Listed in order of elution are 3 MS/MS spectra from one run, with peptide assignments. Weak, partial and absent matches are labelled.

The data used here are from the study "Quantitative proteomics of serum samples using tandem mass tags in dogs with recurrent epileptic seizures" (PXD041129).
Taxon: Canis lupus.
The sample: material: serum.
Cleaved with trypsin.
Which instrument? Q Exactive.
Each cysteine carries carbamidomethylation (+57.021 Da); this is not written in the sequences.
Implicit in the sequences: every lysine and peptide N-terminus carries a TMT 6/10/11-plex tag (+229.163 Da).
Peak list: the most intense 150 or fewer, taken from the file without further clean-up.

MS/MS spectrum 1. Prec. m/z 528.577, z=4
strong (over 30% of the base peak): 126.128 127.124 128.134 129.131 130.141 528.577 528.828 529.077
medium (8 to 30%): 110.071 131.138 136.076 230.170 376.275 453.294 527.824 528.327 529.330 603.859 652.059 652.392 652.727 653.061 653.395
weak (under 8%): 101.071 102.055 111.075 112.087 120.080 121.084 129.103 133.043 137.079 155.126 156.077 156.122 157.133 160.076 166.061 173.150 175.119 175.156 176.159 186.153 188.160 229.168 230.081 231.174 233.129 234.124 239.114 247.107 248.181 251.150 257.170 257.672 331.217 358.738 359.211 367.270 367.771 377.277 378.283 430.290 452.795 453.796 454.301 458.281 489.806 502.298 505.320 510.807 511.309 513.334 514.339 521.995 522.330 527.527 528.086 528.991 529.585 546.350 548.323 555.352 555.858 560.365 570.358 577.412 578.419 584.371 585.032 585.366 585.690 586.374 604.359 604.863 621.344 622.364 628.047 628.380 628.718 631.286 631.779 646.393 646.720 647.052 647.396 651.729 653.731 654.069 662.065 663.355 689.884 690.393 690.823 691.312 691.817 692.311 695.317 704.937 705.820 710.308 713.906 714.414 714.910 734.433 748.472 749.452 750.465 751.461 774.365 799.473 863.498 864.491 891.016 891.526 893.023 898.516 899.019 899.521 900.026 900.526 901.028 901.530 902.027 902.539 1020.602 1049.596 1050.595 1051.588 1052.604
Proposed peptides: unassigned
Measured neutral mass: 2110.279 Da

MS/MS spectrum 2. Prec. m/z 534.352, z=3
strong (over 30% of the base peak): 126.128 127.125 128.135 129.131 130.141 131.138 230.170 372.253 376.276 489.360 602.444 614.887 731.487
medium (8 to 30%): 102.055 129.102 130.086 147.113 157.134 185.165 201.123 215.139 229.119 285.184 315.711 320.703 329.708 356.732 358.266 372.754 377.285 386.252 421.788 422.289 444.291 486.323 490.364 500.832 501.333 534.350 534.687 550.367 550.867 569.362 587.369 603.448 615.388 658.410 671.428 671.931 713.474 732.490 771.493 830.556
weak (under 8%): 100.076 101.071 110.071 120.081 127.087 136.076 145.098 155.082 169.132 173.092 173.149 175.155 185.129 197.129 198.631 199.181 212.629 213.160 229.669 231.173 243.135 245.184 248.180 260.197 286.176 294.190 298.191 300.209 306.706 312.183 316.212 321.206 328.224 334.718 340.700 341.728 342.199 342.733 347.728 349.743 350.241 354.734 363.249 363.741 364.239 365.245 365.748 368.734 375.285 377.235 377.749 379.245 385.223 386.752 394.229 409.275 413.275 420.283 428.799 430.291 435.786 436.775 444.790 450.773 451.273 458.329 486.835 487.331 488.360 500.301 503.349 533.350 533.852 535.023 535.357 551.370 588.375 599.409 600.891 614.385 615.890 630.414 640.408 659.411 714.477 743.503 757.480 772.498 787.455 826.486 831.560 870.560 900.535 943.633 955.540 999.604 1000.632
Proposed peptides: no reliable match
Measured neutral mass: 1600.034 Da

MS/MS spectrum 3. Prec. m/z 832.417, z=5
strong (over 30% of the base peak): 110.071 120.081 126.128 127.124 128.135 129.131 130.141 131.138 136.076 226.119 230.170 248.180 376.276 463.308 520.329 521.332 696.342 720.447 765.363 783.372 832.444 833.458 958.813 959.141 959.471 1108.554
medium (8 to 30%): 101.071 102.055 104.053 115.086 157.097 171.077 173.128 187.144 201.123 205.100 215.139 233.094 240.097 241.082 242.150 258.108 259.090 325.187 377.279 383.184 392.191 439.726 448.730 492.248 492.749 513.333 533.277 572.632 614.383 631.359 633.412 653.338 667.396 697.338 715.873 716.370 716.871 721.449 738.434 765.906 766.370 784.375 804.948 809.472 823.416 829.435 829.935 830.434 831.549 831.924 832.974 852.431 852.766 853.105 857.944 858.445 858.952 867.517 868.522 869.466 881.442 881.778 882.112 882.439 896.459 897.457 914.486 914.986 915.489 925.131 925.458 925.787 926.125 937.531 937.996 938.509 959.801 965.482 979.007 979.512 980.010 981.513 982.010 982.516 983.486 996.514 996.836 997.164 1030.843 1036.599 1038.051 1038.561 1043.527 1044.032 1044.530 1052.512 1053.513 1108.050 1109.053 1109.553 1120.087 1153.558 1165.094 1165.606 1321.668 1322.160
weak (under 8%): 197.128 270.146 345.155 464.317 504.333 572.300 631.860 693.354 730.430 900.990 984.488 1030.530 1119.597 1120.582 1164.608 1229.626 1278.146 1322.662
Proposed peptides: unknown
Measured neutral mass: 4157.049 Da
Some peaks fit a peptide that may have been co-isolated: SHELQLNNHQVQGLEEELQFSLGSK (4+, m/z 831.44): y1 376.276, y2 463.308, y3 520.329, y4 633.412, y5 720.447, y6 867.517, b6 937.531